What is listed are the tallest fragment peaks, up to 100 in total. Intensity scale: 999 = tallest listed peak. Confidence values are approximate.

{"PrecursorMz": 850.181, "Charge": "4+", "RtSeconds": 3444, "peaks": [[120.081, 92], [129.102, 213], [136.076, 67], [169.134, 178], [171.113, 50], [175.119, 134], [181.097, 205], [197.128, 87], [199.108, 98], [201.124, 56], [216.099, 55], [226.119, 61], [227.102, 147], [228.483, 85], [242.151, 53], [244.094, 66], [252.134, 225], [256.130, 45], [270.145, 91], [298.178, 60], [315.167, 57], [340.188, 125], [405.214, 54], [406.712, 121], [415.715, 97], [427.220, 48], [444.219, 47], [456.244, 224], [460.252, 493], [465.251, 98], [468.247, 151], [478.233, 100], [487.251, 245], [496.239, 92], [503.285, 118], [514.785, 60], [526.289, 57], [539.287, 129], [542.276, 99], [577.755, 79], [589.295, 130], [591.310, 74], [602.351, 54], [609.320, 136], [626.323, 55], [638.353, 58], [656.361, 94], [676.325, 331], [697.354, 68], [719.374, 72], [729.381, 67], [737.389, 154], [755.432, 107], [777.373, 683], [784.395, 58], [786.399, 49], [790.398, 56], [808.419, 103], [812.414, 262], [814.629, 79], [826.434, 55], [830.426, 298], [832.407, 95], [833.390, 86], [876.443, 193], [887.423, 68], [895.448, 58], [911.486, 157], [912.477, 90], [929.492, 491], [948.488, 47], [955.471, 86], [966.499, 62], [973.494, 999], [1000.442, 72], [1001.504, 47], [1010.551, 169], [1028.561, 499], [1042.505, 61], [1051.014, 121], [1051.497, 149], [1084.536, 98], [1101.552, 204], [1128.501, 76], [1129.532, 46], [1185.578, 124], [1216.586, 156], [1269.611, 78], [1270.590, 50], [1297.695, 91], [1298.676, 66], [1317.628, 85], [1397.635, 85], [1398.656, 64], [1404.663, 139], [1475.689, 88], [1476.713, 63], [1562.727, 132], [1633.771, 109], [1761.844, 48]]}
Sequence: SSVKTPETVVPTAPELQASASTDQPVTSEPTSR, probability 99%
Mods: none | Formula: C143H237N39O56 | Theoretical neutral mass: 3396.6896 Da | Bonds covered: 21 of 32 | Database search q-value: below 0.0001 | Measured neutral mass: 3396.695 Da | Stretches of unproven order: S1-T5, P6-E7, P11-A13, P14-L16, P30-S32
Ions assigned:
- y1, 175.119
- y4, 460.252
- y5, 589.295
- y6, 676.325
- y7, 777.373
- y8, 876.443
- y9, 973.494
- y9^2, 487.251
- y10, 1101.552
- y11, 1216.586
- y12, 1317.628
- y13, 1404.663
- y14, 1475.689
- y15, 1562.727
- y16, 1633.771
- y17, 1761.844
- y20^2, 1051.014
- y23^2, 1185.578
- b5, 503.285
- b7, 729.381
- b8, 830.426
- b8^2, 415.715
- b9, 929.492
- b9^2, 465.251
- b10, 1028.561
- b10^2, 514.785
- b13, 1297.695
- y10-NH3, 1084.536
- y10-H2O^2, 542.276
- y20-NH3^2, 1042.505
- b3-H2O, 256.130
- b8-H2O, 812.414
- b8-H2O^2, 406.712
- b9-H2O, 911.486
- b9-NH3, 912.477
- b9-H2O^2, 456.244
- b10-H2O, 1010.551
- int VP-CO, 169.134
- int TP-CO, 171.113
- int TP-H2O, 181.097
- int VP, 197.128
- int TP, 199.108
- int TV, 201.124
- int DQ-CO, 216.099
- int QP, 226.119
- int PE, 227.102
- int LQ, 242.151
- int DQ, 244.094
- int PTA-H2O, 252.134
- int PTA, 270.145
- int VPT, 298.178
- int PEL, 340.188
- int PETV, 427.220
- int PELQ, 468.247
- int PTAPE, 496.239
- int PETVV, 526.289
- int PTAPEL, 609.320

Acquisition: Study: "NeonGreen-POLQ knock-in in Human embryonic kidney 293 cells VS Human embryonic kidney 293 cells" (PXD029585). Biological source: Homo sapiens. Nuclear extracts (5 mg) immunoprecipitated with mNeonGreen-Trap magnetic agarose beads, on-bead trypsin/LysC digestion, C18 StageTip desalting; label-free nanoLC-MS/MS on Orbitrap Exploris 480. Experimental condition: strain: HEK-293T; material: nuclear extract; extract: mNeonGreen-Trap immunoprecipitation. Peptides were generated by digestion with trypsin. The fragmentation method was HCD, and the measurements were made on Orbitrap Exploris 480.